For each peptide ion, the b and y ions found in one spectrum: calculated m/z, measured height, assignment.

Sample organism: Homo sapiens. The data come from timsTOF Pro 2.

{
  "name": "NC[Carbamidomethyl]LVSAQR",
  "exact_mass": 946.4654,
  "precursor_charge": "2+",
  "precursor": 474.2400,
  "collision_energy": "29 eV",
  "mzs": [275.081, 303.178, 374.215, 388.165, 461.247, 560.315, 673.399, 773.361, 833.430],
  "intensities": [26, 14, 52, 24, 30, 100, 77, 35, 54],
  "ann": ["b2", "y2", "y3", "b3", "y4", "y5", "y6", "b7", "y7"]
}

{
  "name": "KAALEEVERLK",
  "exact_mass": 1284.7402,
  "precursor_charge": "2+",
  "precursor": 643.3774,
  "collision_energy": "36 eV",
  "mzs": [260.197, 384.261, 545.341, 644.409, 773.452, 870.457, 902.494, 1015.578, 1086.615, 1157.652],
  "intensities": [85, 76, 55, 100, 21, 23, 25, 30, 55, 34],
  "ann": ["y2", "b4", "y4", "y5", "y6", "b8", "y7", "y8", "y9", "y10"]
}

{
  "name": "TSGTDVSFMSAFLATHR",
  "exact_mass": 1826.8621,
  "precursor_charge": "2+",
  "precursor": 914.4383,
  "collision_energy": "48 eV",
  "mzs": [312.178, 413.226, 462.183, 484.263, 561.251, 597.347, 648.284, 744.415, 815.452, 902.484, 1033.525, 1180.593, 1267.625, 1344.614, 1366.694],
  "intensities": [36, 38, 32, 100, 21, 38, 31, 42, 27, 33, 23, 5, 36, 29, 28],
  "ann": ["y2", "y3", "b5", "y4", "b6", "y5", "b7", "y6", "y7", "y8", "y9", "y10", "y11", "b13", "y12"]
}

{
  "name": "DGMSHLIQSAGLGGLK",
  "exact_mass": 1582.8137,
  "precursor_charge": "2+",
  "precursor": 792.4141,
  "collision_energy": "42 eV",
  "mzs": [304.096, 317.218, 374.240, 487.324, 528.187, 544.345, 615.382, 641.271, 702.414, 754.355, 830.473, 882.414, 943.557, 969.446, 1056.641, 1097.504, 1193.700, 1210.589, 1280.732, 1324.631, 1437.715],
  "intensities": [55, 32, 55, 40, 100, 34, 45, 42, 38, 65, 31, 74, 74, 21, 60, 36, 16, 28, 41, 14, 22],
  "ann": ["b3", "y3", "y4", "y5", "b5", "y6", "y7", "b6", "y8", "b7", "y9", "b8", "y10", "b9", "y11", "b11", "y12", "b12", "y13", "b14", "b15"]
}

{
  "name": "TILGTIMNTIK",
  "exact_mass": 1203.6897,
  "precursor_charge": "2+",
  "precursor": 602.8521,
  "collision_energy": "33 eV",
  "mzs": [475.287, 486.292, 606.328, 719.412, 820.460, 877.481, 990.565],
  "intensities": [54, 28, 35, 30, 49, 30, 100],
  "ann": ["y4", "b5", "y5", "y6", "y7", "y8", "y9"]
}

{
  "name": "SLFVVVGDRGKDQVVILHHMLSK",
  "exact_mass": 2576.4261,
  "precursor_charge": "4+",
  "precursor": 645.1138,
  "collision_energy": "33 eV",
  "mzs": [347.229, 348.192, 447.260, 489.781, 539.315, 546.329, 615.328, 652.879, 752.387, 817.445, 865.471, 978.555, 1016.560, 1066.094, 1077.624, 1176.692, 1273.690],
  "intensities": [23, 87, 54, 77, 58, 50, 100, 69, 68, 73, 26, 52, 58, 37, 31, 64, 51],
  "ann": ["y3", "b3", "b4", "y8²⁺", "y9²⁺", "b5", "y5", "y11²⁺", "y6", "b8", "y7", "y8", "y18²⁺", "y19²⁺", "y9", "y10", "b12"]
}

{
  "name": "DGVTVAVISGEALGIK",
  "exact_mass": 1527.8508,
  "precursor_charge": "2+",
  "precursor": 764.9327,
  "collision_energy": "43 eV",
  "mzs": [272.124, 373.172, 472.240, 501.340, 543.277, 630.382, 642.346, 687.404, 774.436, 887.520, 986.588, 1057.625, 1099.563, 1156.694, 1257.741],
  "intensities": [52, 63, 48, 50, 67, 51, 55, 72, 81, 100, 61, 56, 35, 34, 9],
  "ann": ["b3", "b4", "b5", "y5", "b6", "y6", "b7", "y7", "y8", "y9", "y10", "y11", "b12", "y12", "y13"]
}

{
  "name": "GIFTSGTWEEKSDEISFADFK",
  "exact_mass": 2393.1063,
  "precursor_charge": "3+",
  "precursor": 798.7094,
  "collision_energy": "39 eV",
  "mzs": [294.181, 409.208, 414.219, 419.229, 480.245, 627.314, 708.338, 714.346, 827.430, 865.899, 944.934, 956.472, 979.452, 988.450, 993.460, 1038.974, 1071.499, 1112.508, 1158.531, 1415.669],
  "intensities": [71, 63, 58, 54, 36, 59, 29, 51, 70, 58, 78, 20, 69, 77, 44, 91, 47, 77, 100, 59],
  "ann": ["y2", "y3", "y7²⁺", "b4", "y4", "y5", "y12²⁺", "y6", "y7", "y14²⁺", "y16²⁺", "y8", "b9", "y17²⁺", "b18²⁺", "y18²⁺", "y9", "y19²⁺", "y10", "y12"]
}

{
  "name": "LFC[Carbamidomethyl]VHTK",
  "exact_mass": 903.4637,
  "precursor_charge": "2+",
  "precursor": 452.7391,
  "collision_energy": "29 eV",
  "mzs": [248.160, 385.219, 421.190, 484.288, 644.318, 758.365, 791.387],
  "intensities": [40, 51, 23, 57, 100, 43, 43],
  "ann": ["y2", "y3", "b3", "y4", "y5", "b6", "y6"]
}

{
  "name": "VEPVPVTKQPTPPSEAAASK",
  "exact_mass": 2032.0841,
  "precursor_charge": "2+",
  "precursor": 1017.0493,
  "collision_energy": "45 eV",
  "mzs": [522.292, 621.361, 850.503, 857.436, 978.562, 1055.537, 1075.615, 1183.595],
  "intensities": [96, 100, 87, 68, 49, 49, 61, 64],
  "ann": ["b5", "b6", "b8", "y9", "b9", "y11", "b10", "y12"]
}

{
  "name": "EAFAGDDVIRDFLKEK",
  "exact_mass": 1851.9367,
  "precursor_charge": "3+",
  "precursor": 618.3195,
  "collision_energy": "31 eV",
  "mzs": [276.155, 348.155, 631.859, 689.372, 717.883, 753.402, 779.430, 826.936],
  "intensities": [23, 8, 39, 20, 60, 100, 21, 74],
  "ann": ["y2", "b3", "y10²⁺", "y11²⁺", "y12²⁺", "y13²⁺", "y6", "y14²⁺"]
}

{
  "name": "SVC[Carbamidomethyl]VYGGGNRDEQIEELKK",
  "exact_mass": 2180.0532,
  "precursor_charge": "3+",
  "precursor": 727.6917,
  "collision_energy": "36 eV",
  "mzs": [347.138, 388.292, 758.392, 786.902, 868.434, 917.968, 997.984],
  "intensities": [48, 49, 72, 100, 82, 72, 61],
  "ann": ["b3", "y3", "y13²⁺", "y14²⁺", "y15²⁺", "y16²⁺", "y17²⁺"]
}